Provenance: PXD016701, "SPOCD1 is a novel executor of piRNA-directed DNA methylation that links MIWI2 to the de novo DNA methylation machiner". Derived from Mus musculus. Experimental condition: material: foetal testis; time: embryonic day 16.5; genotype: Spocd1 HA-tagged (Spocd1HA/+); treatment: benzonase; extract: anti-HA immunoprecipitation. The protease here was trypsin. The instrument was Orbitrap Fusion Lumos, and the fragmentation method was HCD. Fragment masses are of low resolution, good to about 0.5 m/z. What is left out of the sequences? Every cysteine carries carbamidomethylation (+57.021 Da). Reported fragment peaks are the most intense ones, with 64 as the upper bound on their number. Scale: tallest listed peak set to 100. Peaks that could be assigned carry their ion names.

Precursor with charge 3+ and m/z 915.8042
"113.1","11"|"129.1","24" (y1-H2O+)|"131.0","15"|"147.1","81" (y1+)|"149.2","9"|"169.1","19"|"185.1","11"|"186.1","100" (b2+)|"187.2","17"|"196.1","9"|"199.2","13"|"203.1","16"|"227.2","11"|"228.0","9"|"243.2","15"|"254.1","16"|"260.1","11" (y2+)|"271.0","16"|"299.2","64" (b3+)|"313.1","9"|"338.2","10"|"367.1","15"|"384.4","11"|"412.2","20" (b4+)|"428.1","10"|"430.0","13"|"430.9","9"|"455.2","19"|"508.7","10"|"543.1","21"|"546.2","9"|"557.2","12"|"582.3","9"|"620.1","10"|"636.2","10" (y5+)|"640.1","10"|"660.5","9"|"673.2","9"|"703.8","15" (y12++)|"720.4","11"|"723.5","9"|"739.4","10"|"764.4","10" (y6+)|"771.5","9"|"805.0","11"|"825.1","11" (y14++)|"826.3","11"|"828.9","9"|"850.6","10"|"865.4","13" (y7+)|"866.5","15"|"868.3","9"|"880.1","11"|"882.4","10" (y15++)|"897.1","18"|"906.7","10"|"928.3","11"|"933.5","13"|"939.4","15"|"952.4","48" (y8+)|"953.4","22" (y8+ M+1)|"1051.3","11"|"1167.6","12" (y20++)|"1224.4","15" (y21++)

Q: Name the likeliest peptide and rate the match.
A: ANILEDVNLDELKNLVSTQCSELK
P(correct): 99%

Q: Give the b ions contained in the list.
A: b2, b3 and b4.

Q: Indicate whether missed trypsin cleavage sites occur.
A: Cleavage did not occur after K13; the total is 1.

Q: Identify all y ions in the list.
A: y1, y2, y5, y6, y7, y8, y12, y14, y15, y20 and y21.